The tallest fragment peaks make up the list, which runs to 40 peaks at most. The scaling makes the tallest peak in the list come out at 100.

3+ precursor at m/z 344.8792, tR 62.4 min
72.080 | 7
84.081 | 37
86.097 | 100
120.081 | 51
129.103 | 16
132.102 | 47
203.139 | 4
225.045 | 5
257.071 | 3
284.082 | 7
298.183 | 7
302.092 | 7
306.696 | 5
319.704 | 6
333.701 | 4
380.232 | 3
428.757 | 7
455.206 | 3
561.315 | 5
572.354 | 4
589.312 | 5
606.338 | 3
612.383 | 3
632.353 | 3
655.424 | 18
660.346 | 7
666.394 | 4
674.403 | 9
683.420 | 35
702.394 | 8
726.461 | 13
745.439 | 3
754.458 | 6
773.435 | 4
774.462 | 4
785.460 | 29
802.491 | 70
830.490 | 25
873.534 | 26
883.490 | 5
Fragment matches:
| m/z | ion |
|---|---|
| 132.102 | y1+ |
| 203.139 | y2+ |
| 612.383 | b5+ |
| 306.696 | b5++ |
| 683.420 | b6+ |
| 830.490 | b7+ |
| 773.435 | y7-H2O+ |
| 298.183 | b5-NH3++ |
| 666.394 | b6-NH3+ |
| 333.701 | b6-NH3++ |
| 655.424 | a6+ |
| 802.491 | a7+ |
| 72.080 | immonium V |
| 84.081 | immonium K-NH3 |
| 86.097 | immonium L/I |
| 120.081 | immonium F |
Putative peptide: KLVRDAFAL (almost certain)
Mods: none; Molecular formula: C48H81N13O12; Explained intensity: 69%; Bond coverage: 4 of 8; Protein: 26S proteasome regulatory subunit 6A (PSMC3, P17980); Residues: 266-274; Precursor neutral mass: 1031.616 Da

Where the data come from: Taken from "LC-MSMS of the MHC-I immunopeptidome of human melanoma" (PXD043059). Sample species: Homo sapiens. Sample conditions: extract: MHC class I immunoprecipitated peptides. Keep in mind that nobody digested this sample with a protease before measuring it. Recorded on orbitrap.